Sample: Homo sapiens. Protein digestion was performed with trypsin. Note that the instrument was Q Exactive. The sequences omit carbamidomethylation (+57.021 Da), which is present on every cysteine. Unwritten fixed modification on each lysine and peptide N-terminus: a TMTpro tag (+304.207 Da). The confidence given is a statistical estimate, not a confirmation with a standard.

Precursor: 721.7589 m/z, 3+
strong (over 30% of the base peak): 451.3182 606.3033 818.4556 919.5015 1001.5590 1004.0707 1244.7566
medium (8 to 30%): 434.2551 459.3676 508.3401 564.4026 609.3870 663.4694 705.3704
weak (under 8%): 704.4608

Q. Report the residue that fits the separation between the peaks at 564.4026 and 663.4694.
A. The two peaks differ by 99.0668; this matches valine (V), residue mass 99.0684.

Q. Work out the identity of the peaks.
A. 451.3182 -> y_1, 564.4026 -> y_2, 663.4694 -> y_3, 1244.7566 -> y_8, 434.2551 -> b_1, 606.3033 -> b_3, 705.3704 -> b_4, 818.4556 -> b_5, 919.5015 -> b_6

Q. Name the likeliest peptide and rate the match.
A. EGDVLTPEQARVLK
Confidence: confident

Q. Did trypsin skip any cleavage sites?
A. 1, on the C-terminal side of R11.

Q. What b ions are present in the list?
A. b1, b3, b4, b5 and b6.